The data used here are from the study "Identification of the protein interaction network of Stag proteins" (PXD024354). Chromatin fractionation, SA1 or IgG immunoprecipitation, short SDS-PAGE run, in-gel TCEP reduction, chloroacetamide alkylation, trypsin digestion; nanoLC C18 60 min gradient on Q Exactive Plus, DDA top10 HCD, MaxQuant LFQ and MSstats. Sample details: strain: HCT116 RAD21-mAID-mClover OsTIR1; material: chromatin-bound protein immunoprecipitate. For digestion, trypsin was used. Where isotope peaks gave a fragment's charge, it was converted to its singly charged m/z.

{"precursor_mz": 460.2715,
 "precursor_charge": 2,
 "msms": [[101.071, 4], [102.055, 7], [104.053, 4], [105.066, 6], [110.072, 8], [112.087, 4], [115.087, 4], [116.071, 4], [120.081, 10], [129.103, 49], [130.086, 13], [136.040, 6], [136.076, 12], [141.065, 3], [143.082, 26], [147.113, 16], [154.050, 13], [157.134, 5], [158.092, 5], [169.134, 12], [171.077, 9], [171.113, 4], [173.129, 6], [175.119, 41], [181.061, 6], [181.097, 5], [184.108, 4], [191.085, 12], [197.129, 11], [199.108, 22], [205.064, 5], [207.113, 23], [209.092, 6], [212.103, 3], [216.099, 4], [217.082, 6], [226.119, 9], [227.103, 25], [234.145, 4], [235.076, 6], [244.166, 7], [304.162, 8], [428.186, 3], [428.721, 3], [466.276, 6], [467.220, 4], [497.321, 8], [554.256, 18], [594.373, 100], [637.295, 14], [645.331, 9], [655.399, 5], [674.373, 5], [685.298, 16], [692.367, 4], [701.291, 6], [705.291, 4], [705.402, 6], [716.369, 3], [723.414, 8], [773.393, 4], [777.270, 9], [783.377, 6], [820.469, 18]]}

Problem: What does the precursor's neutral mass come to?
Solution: By the relation M = (m/z − 1.00728) × 2, M is 918.528 Da.

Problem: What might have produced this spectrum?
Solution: VPEPPRPK
ID confidence: almost certain, 99%

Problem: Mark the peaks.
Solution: 102.055 (immonium E), 112.087 (immonium R-NH3), 129.103 (y(1)-H2O), 130.086 (y(1)-NH3), 147.113 (y(1)), 169.134 (a(2)), 197.129 (b(2)), 244.166 (y(2)), 497.321 (y(4)), 594.373 (y(5)), 705.402 (y(6)-H2O), 723.414 (y(6)), 820.469 (y(7))

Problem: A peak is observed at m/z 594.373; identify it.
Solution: The peak at m/z 594.373 is y(5): the last 5 residues (PPRPK), charge 1+.

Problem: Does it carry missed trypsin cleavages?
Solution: No missed cleavages.

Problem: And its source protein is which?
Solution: Helicase SRCAP (SRCAP, Q6ZRS2), residues 127 to 134.